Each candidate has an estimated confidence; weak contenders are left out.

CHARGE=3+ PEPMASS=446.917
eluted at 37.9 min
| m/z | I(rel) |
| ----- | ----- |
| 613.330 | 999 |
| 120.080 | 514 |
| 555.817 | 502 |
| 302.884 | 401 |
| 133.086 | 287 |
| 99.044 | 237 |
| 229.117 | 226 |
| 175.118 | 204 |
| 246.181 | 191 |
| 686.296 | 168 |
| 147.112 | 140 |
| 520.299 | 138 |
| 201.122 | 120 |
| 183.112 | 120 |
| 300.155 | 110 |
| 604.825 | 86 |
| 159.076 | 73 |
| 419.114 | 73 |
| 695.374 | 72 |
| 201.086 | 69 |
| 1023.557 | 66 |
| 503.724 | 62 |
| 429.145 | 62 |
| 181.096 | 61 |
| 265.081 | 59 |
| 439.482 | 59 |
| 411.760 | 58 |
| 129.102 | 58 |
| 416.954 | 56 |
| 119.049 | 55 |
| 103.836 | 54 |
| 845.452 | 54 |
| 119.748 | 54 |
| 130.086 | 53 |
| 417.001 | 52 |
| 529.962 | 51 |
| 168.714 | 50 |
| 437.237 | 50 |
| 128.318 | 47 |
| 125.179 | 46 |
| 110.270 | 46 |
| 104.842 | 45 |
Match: none found
Neutral mass: 1337.729 Da

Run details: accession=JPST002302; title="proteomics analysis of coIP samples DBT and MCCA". The sample was prepared from Mus musculus. Experimental condition: genotype: wild type; treatment: anti-MCCA antibody pull-down. Protein digestion was performed with trypsin. The instrument in this experiment was Q Exactive; ions were fragmented by HCD.